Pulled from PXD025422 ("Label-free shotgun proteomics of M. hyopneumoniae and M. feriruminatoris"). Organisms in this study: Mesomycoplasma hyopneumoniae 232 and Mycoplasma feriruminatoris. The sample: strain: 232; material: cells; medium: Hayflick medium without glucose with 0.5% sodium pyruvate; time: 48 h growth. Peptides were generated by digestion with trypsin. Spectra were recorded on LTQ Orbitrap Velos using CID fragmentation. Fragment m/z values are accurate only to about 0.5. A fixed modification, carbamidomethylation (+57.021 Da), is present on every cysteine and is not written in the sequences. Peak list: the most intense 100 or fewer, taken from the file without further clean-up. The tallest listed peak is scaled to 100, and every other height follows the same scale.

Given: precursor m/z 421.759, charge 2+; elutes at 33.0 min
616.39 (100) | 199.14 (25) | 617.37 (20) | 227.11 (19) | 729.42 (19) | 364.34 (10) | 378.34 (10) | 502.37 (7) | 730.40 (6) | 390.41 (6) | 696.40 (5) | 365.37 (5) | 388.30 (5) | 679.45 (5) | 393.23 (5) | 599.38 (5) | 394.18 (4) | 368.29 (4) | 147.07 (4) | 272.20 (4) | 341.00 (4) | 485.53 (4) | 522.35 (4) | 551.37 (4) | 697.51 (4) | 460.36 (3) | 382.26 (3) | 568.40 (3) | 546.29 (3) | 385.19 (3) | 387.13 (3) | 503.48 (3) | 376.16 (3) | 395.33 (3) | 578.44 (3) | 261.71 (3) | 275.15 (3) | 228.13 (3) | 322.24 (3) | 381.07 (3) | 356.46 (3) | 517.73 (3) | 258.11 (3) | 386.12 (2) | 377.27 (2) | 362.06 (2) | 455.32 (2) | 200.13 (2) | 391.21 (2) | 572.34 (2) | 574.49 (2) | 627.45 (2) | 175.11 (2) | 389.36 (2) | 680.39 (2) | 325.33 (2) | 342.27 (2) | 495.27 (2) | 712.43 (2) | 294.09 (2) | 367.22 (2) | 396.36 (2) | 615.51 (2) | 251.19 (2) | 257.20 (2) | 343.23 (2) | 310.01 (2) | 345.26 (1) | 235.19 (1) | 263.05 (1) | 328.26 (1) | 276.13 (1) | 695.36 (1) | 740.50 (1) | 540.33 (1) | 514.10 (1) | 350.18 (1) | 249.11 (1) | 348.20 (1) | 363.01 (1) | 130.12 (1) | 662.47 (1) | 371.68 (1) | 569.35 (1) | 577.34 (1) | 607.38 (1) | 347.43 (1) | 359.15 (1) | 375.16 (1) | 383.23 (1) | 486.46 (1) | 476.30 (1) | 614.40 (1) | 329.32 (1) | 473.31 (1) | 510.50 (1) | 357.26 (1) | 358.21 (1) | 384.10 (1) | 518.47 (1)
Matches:
1) ILNNIQK [99%]
Share of listed intensity explained: 57% | Cleavages seen: 6 of 6 | Observed mass: 841.503 Da | Residues the ladder does not order: none
Peak identities:
mz,ion
147.07,y1
199.14,a2
227.11,b2
258.11,y2-NH3
275.15,y2
388.30,y3
389.36,y3 M+1
455.32,b4
502.37,y4
503.48,y4 M+1
551.37,b5-NH3
568.40,b5
569.35,b5 M+1
599.38,y5-NH3
616.39,y5
617.37,y5 M+1
679.45,b6-NH3
680.39,b6-NH3 M+1
696.40,b6
729.42,y6
730.40,y6 M+1